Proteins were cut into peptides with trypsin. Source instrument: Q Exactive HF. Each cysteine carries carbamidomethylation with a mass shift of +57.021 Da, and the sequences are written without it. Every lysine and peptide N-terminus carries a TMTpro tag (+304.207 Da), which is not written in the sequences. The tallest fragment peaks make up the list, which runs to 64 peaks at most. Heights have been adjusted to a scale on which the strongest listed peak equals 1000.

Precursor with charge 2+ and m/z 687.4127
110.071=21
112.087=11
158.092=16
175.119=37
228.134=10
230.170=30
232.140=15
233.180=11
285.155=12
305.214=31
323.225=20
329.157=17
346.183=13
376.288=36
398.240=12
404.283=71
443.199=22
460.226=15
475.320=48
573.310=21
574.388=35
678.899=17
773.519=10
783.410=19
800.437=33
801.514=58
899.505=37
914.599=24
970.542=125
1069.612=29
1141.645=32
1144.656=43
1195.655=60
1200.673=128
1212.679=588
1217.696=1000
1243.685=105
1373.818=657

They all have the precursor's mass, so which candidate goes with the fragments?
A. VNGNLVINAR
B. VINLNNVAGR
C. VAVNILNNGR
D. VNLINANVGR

Result: C, VAVNILNNGR. Tally of matched b and y ions: 3 for A, 4 for B, 13 for C and 4 for D.

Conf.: almost certain, 99%
Matched peaks: prec = 1373.818 | y9 = 970.542 | b1 = 404.283 | b5 = 801.514 | b2 = 475.320 | y1 = 175.119 | y8 = 899.505 | a1 = 376.288 | b3 = 574.388 | y7 = 800.437 | tag ion = 305.214 | b6 = 914.599 | y4-NH3 = 443.199 | y5 = 573.310 | y7-NH3 = 783.410 | y3-NH3 = 329.157 | prec-NH3^2+ = 678.899 | y1-NH3 = 158.092 | y4 = 460.226 | y2 = 232.140 | y3 = 346.183 | imm(R-NH3) = 112.087 | a5 = 773.519